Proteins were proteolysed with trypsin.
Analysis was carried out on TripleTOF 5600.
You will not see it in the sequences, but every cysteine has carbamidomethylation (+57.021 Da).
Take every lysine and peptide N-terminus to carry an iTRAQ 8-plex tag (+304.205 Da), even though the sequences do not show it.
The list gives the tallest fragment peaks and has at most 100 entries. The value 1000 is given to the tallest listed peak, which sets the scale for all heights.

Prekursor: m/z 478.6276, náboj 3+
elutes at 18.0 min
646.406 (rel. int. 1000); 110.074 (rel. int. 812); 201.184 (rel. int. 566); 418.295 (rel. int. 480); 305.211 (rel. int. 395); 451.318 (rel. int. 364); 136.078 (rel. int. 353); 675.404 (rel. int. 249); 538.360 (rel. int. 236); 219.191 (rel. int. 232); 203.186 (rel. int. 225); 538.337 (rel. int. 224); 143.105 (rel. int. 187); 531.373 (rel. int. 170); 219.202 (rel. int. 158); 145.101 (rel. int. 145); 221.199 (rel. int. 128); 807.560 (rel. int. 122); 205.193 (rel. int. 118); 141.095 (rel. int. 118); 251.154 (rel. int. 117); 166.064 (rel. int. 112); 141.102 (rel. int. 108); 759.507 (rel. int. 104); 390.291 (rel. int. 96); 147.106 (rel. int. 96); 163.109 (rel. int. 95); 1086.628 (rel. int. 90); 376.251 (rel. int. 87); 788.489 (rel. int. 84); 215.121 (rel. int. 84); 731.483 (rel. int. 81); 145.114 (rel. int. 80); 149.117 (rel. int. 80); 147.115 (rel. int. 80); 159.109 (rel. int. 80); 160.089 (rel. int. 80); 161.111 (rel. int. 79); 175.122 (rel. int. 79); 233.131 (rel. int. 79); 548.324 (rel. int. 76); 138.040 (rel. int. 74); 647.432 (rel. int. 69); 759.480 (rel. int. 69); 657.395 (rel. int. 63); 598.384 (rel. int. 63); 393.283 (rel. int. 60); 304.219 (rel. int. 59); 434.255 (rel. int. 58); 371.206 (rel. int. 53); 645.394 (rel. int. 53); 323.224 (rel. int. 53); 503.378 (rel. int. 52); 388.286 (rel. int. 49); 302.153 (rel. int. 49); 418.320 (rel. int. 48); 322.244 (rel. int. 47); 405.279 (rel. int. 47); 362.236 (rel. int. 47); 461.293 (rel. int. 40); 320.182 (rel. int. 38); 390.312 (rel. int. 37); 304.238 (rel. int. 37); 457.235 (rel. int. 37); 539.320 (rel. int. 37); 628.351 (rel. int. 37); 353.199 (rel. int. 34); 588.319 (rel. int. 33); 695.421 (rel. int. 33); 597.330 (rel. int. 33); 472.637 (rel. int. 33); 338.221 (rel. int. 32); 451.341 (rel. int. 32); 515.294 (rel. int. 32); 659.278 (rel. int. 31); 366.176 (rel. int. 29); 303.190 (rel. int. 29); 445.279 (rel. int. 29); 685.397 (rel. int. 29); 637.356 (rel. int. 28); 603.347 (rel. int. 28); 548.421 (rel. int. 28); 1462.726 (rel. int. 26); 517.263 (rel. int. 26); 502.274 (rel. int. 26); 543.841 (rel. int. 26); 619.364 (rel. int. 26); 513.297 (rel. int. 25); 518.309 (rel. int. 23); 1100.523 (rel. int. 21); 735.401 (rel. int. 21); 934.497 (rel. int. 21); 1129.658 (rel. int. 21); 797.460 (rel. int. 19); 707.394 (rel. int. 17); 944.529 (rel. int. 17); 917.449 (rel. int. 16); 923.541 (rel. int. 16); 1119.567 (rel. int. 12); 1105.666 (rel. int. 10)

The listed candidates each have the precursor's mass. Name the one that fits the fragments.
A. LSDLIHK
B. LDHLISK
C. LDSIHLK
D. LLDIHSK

D
The counts of b and y ions that match are 2 for A, 3 for B, 2 for C and 8 for D.

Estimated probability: 95%
Peaks accounted for: 646.406 (b3+) | 110.074 (imm(H)) | 418.295 (b1+) | 305.211 (tag ion) | 451.318 (y1+) | 675.404 (y3+) | 538.360 (y2+) | 531.373 (b2+) | 788.489 (y4+) | 759.480 (b4+) | 657.395 (y3-H2O+) | 503.378 (a2+) | 472.637 (precursor-H2O+++) | 366.176 (int. DIH)